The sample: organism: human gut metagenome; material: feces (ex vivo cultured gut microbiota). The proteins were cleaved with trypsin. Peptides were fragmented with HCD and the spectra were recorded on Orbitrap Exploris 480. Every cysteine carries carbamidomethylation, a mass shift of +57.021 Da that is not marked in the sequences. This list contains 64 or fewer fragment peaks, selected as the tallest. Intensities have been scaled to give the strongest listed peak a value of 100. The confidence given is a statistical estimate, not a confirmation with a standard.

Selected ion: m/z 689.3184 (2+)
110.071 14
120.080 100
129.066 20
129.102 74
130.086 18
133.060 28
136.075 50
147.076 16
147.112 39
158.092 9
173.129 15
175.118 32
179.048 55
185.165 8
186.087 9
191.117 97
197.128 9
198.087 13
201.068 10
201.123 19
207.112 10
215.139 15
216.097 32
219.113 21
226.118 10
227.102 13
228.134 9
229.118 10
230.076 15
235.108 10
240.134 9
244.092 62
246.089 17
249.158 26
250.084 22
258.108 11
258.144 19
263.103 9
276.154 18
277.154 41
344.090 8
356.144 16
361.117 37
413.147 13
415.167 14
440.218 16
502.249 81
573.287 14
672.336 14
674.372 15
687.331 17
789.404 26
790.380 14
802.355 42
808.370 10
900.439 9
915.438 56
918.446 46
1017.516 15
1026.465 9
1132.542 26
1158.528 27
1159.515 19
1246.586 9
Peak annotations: 147.11 -> y1 +K, 789.40 -> y6, 918.45 -> y7 +E, 1017.52 -> y8 +V, 1132.54 -> y9 +D, 1246.59 -> y10 +N, 246.09 -> b2 +MN, 361.12 -> b3 +D, 129.10 -> y1-H2O, 130.09 -> y1-NH3, 900.44 -> y7-H2O, 344.09 -> b3-NH3
Possible sequences:
* MNDVEDIEERK (prob. 0.95)
Modified residues: none | Calculated monoisotopic mass: 1376.6242 Da | Precursor mass error: -1.4 ppm | Bonds covered: 6 of 10 | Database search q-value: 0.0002 | Stretches of unproven order: D6-R10